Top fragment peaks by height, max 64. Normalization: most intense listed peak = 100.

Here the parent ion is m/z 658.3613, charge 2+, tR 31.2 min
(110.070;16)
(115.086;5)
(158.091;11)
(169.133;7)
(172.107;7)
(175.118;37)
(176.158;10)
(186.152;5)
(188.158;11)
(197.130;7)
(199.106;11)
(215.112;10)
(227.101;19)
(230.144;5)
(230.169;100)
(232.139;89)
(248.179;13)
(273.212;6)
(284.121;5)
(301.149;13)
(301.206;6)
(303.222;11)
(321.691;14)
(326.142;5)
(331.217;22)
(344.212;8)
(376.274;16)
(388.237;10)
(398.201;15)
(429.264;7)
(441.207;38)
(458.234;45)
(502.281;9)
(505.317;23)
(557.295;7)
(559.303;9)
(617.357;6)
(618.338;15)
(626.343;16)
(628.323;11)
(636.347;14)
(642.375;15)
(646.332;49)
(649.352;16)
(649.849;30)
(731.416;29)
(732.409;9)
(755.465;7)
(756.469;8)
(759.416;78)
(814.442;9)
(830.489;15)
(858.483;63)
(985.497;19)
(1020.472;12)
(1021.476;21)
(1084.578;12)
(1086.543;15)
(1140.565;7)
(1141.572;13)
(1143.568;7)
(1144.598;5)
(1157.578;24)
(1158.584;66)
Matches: {"(tmt)-TGNGSLVPEGR": "99%"}
Modified residues: a TMT 6/10/11-plex tag on the N-terminus | Chemical formula: C52[13C]4H95N16[15N]O19 | Mass error: -1.1 ppm | Cleavages seen: 9 of 10 | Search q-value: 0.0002 | From protein: calcium/calmodulin-dependent protein kinase (Camk2g, A0A2I3BQP6) | Location: 399-409 | Organism: Mus musculus | Observed mass: 1314.708 Da
Fragment ions:
- 158.091: y1-NH3
- 175.118: y1
- 199.106: int. PE-CO
- 215.112: y2-NH3
- 227.101: int. PE
- 230.169: tag ion
- 232.139: y2
- 284.121: int. PEG
- 303.222: a1
- 331.217: b1
- 388.237: b2
- 441.207: y4-NH3
- 458.234: y4
- 502.281: b3
- 557.295: y5
- 559.303: b4
- 618.338: a5
- 628.323: b5-H2O
- 646.332: b5
- 649.352: p-H2O^2+
- 649.849: p-NH3^2+
- 759.416: b6
- 814.442: y8
- 830.489: a7
- 858.483: b7
- 985.497: y10
- 1084.578: b9

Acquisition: Species in the dataset: Homo sapiens and Mus musculus. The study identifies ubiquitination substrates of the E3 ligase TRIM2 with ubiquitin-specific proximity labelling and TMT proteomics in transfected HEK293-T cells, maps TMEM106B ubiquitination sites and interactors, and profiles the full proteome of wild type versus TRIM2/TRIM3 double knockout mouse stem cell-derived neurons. Sample details: method: TMT isobaric labelling, high pH reversed-phase fractionation, nanoLC-MS/MS DDA; fraction: fraction 7. Proteins were cut into peptides with trypsin. The fragments were produced by HCD.